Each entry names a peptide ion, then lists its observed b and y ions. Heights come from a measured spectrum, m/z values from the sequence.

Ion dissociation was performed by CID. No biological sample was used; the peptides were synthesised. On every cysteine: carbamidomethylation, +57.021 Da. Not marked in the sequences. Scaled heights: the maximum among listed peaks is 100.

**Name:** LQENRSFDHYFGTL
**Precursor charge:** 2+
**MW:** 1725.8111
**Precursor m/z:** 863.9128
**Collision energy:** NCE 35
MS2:
1485.676 (3) y12
1437.655 (2) b11
1356.633 (4) y11
1290.586 (38) b10
1242.590 (2) y10
1127.523 (49) b9
1086.489 (4) y9
999.457 (2) y8
990.464 (66) b8
875.437 (9) b7
852.389 (6) y7
807.371 (18) y13++
798.365 (61) b13++
747.842 (58) b12++
743.341 (6) y12++
737.362 (28) y6
728.369 (4) b6
719.331 (99) b11++
678.820 (5) y11++
645.797 (100) b10++
641.337 (6) b5
600.303 (7) y5
564.265 (41) b9++
437.239 (4) y4

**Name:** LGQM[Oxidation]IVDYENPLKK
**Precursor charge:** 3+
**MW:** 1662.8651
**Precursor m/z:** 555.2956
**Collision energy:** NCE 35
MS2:
1105.589 (1) y9
1065.492 (1) b9
1006.520 (4) y8
891.493 (4) y7
775.898 (100) y13++
773.386 (12) b7
747.387 (26) y12++
728.430 (4) y6
683.358 (30) y11++
658.359 (3) b6
609.840 (14) y10++
599.388 (6) y5
559.291 (2) b5
503.764 (10) y8++
485.345 (6) y4
446.207 (42) b4
300.197 (3) y5++
299.171 (2) b3
171.113 (2) b2

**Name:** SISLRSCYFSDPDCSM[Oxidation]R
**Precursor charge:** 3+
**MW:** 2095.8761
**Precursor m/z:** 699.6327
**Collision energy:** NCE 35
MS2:
1316.594 (22) b11
1201.567 (6) b10
1130.424 (5) y9
1114.535 (9) b9
983.356 (29) y8
967.467 (15) b8
961.890 (4) b16++
948.887 (79) y15++
905.371 (5) y14++
896.324 (24) y7
888.372 (3) b15++
848.829 (3) y13++
844.856 (8) b14++
804.403 (9) b7
781.297 (94) y6
770.779 (2) y12++
764.840 (3) b13++
727.263 (2) y11++
684.244 (11) y5
658.801 (100) b11++
647.247 (3) y10++
644.373 (3) b6
601.287 (12) b10++
569.217 (8) y4
565.716 (11) y9++
557.341 (15) b5
492.181 (12) y8++
484.237 (5) b8++
448.665 (15) y7++
409.186 (4) y3
391.152 (64) y6++
201.123 (1) b2

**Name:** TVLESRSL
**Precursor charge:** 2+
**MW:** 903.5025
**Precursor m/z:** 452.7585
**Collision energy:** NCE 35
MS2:
773.415 (3) b7
704.394 (100) y6
686.383 (6) b6
591.310 (21) y5
530.282 (1) b5
462.267 (13) y4
443.250 (23) b4
402.235 (1) y7++
387.211 (3) b7++
375.235 (3) y3
352.701 (20) y6++
343.695 (2) b6++
314.207 (8) b3
219.134 (3) y2
201.123 (36) b2